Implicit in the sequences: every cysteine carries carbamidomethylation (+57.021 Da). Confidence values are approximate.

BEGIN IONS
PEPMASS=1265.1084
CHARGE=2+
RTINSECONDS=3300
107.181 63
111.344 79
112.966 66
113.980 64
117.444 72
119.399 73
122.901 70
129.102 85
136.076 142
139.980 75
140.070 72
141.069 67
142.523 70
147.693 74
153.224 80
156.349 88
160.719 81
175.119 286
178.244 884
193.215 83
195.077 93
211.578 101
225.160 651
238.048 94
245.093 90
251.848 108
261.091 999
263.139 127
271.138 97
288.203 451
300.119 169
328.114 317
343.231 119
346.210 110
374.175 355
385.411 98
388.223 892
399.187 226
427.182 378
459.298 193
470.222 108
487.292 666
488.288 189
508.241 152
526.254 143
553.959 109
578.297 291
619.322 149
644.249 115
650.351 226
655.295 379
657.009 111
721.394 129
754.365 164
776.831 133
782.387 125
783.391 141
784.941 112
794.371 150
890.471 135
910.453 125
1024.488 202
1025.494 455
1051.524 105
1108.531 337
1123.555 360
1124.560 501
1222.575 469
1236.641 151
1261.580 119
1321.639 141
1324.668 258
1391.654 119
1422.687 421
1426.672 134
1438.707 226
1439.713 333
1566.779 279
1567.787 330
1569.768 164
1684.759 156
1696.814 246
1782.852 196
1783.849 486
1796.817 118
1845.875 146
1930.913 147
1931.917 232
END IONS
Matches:
1) MEIINFSEQNSIVNQYMAEIR [99%]
Chemical formula: C109H173N29O36S2
Monoisotopic mass: 2528.2039 Da
Intensity explained: 22%
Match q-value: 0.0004
Neutral mass: 2528.202 Da
Peak assignments: 136.076 = Imm-Y, 175.119 = y1, 261.091 = b2, 288.203 = y2, 374.175 = b3, 488.288 = y4, 619.322 = y5, 782.387 = y6, 783.391 = y13^2, 910.453 = y7, 1024.488 = y8, 1123.555 = y9, 1124.560 = y9 M+1, 1236.641 = y10

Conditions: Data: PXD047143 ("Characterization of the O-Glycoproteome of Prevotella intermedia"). The material is from Prevotella intermedia ATCC 25611 = DSM 20706. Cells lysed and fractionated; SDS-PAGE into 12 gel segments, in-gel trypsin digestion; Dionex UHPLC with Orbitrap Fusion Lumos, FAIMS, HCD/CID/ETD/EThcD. Cleavage enzyme: trypsin. Data were collected with HCD fragmentation on Orbitrap Fusion Lumos.